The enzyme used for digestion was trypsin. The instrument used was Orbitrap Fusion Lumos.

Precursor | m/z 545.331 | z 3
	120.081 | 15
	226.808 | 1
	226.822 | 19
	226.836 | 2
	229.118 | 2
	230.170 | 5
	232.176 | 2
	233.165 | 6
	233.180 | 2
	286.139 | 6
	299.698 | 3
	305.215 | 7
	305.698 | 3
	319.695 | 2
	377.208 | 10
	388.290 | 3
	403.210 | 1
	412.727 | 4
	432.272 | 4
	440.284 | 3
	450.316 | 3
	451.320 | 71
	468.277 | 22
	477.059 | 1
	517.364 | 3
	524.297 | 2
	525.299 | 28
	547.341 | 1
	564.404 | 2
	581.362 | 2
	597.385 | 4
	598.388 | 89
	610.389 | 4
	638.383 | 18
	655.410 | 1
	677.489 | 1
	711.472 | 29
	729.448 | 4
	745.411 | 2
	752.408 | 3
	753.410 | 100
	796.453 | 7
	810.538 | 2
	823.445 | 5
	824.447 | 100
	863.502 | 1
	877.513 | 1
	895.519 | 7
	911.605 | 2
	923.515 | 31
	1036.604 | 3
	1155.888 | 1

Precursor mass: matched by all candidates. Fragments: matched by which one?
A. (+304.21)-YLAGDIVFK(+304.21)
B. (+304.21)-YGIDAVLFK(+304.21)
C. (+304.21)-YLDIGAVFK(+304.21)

Answer: B ((+304.21)-YGIDAVLFK(+304.21)). The number of matched b and y ions is 8 for A, 12 for B and 6 for C.

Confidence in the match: high
Peak identities:
- F immonium, 120.081
- internal ID, 229.118
- internal GID, 286.139
- y2^2+, 299.698
- cleaved tag, 305.215
- a1, 440.284
- y1, 451.320
- b1, 468.277
- b2, 525.299
- y2-NH3, 581.362
- y2, 598.388
- a3, 610.389
- b3, 638.383
- y3, 711.472
- b4, 753.410
- a5, 796.453
- y4, 810.538
- b5, 824.447
- a6, 895.519
- b6, 923.515
- b7, 1036.604